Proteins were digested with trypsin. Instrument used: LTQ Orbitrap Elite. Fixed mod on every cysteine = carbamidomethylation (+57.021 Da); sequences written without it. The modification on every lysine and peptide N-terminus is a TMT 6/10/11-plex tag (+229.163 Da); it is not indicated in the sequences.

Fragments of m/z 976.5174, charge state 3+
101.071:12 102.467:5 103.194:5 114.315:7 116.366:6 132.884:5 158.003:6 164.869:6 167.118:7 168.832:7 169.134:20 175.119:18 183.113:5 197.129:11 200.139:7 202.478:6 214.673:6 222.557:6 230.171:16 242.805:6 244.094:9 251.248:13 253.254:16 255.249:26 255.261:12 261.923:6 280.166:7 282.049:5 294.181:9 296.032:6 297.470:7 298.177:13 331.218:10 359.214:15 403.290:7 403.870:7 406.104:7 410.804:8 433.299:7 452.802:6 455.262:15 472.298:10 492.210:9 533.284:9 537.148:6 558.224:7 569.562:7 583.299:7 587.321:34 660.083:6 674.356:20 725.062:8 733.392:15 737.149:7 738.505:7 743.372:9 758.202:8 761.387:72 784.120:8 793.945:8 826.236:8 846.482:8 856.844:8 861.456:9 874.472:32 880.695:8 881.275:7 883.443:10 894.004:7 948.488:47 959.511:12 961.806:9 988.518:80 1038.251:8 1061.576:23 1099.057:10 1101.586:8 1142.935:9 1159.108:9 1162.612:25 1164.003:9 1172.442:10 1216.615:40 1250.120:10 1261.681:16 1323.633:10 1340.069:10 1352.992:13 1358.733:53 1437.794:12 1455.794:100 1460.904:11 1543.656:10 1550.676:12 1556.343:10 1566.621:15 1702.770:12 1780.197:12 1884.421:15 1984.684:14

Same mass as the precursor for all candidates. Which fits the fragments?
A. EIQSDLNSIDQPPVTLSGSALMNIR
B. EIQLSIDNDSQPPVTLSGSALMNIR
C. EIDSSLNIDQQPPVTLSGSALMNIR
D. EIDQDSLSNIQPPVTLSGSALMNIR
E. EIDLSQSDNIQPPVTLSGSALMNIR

C, peptide EIDSSLNIDQQPPVTLSGSALMNIR. How many b and y ions does each candidate match? 11 for A, 11 for B, 18 for C, 12 for D and 12 for E.

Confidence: 0.99
Fragment ions: Imm-Q at 101.071, internal-PV-CO at 169.134, y1 at 175.119, internal-PV at 197.129, whole tag at 230.171, internal-DQ at 244.094, internal-PVT-H2O at 280.166, internal-PPV at 294.181, internal-PVT at 298.177, a1 at 331.218, b1 at 359.214, b2 at 472.298, y4 at 533.284, b3 at 587.321, b4 at 674.356, a5 at 733.392, b5-H2O at 743.372, b5 at 761.387, y8 at 861.456, b6 at 874.472, y9 at 948.488, b7 at 988.518, y10 at 1061.576, b8 at 1101.586, y11 at 1162.612, b9 at 1216.615, y12 at 1261.681, y13 at 1358.733, y14-H2O at 1437.794, y14 at 1455.794